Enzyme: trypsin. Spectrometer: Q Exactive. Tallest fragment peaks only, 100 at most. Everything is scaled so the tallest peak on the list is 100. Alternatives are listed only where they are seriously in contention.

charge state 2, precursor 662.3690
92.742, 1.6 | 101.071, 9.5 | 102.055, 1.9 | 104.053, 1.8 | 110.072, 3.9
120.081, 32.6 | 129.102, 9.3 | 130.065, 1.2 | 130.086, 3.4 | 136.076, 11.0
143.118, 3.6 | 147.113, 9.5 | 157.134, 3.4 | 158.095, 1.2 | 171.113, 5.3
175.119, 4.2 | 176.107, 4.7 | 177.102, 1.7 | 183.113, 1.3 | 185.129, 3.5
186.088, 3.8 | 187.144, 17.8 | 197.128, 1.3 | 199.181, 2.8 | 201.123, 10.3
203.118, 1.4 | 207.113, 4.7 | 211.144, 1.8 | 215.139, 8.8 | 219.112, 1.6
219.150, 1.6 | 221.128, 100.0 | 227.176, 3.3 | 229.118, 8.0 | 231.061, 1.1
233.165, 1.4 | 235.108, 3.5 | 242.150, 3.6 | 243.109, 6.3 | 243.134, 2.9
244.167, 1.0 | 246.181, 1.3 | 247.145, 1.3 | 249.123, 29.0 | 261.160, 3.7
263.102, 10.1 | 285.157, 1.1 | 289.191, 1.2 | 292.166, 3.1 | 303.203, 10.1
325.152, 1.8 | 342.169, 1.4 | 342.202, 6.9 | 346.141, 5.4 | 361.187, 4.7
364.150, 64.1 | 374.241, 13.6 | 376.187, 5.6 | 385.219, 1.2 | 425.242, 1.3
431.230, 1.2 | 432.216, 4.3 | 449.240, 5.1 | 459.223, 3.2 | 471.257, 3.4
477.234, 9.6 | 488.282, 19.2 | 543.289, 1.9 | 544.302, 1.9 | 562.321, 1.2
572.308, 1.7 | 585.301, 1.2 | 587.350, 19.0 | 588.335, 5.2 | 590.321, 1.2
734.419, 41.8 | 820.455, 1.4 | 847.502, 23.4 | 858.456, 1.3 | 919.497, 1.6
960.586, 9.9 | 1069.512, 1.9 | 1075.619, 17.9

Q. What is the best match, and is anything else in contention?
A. TFDLLFVNAGVK
Confidence in the match: confident

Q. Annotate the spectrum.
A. y1 at 147.113 | y2 at 246.181 | y3 at 303.203 | y4 at 374.241 | y5 at 488.282 | y6 at 587.350 | y7 at 734.419 | y8 at 847.502 | y9 at 960.586 | y10 at 1075.619 | b2 at 249.123 | b3 at 364.150 | b4 at 477.234 | b5 at 590.321 | y1-H2O at 129.102 | y1-NH3 at 130.086 | y5-NH3 at 471.257 | b3-H2O at 346.141 | b4-H2O at 459.223 | b5-H2O at 572.308 | a2 at 221.128 | a4 at 449.240 | a5 at 562.321 | internal-NA at 186.088 | internal-LL-CO at 199.181 | internal-DL-CO at 201.123 | internal-FV-CO at 219.150 | internal-LL at 227.176 | internal-DL at 229.118 | internal-LF-CO at 233.165 | internal-FD-CO at 235.108 | internal-NAG at 243.109 | internal-FV at 247.145 | internal-LF at 261.160 | internal-FD at 263.102 | internal-VNA at 285.157 | internal-DLL at 342.202 | internal-FVN at 361.187 | internal-FDL at 376.187 | immonium F at 120.081

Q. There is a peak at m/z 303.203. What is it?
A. m/z 303.203 is identified as y3, representing the last 3 residues (GVK), charge 1+.